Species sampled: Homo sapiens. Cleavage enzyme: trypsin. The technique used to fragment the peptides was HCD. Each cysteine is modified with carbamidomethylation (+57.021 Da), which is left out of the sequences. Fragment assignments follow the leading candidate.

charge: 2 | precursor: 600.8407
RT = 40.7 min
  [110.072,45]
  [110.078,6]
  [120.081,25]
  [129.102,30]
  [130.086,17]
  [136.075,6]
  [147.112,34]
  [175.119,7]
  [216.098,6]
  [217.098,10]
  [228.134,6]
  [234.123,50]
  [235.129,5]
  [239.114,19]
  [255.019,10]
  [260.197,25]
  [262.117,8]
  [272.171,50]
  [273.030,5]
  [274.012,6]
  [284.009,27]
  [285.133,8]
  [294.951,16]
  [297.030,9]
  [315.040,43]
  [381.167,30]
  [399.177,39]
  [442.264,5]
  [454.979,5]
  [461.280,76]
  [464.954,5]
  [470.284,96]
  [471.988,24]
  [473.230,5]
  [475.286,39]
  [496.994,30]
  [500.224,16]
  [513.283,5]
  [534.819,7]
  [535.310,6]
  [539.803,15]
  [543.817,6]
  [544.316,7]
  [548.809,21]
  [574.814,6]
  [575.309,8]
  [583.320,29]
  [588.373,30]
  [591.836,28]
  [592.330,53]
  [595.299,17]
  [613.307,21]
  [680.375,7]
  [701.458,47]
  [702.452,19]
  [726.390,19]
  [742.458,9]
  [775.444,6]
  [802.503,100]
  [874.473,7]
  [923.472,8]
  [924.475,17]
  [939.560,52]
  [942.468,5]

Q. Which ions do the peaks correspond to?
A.
y_1 147.112
y_2 260.197
y_4 475.286
y_5 588.373
y_6 701.458
y_7 802.503
y_8 939.560
y_8++ 470.284
y_9++ 543.817
b_2 262.117
b_3 399.177
b_4 500.224
b_5 613.307
b_6 726.390
y_1-H2O 129.102
y_1-NH3 130.086
y_8-H2O++ 461.280
y_9-NH3++ 535.310
b_3-H2O 381.167
b_5-H2O 595.299
b_8-H2O 923.472
a_2 234.123
precursor-H2O++ 591.836
precursor-NH3++ 592.330
internal SQ 216.098
internal HT 239.114
internal FH 285.133
internal IISQ 442.264
imm. H 110.072
imm. F 120.081
y_9++ isotope 544.316

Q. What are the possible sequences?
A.
1) NFHTIISQIK, probability 0.99

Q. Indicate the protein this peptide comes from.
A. Dynein axonemal heavy chain 6 (DNAH6, Q9C0G6), residues 592 to 601.

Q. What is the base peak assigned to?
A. m/z 802.503 is labelled y_7, which refers to the last 7 residues (TIISQIK), charge 1+.

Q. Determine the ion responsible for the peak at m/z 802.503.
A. The peak at m/z 802.503 comes from y_7, that is, the last 7 residues (TIISQIK), charge 1+.

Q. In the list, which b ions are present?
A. b2, b3, b4, b5 and b6.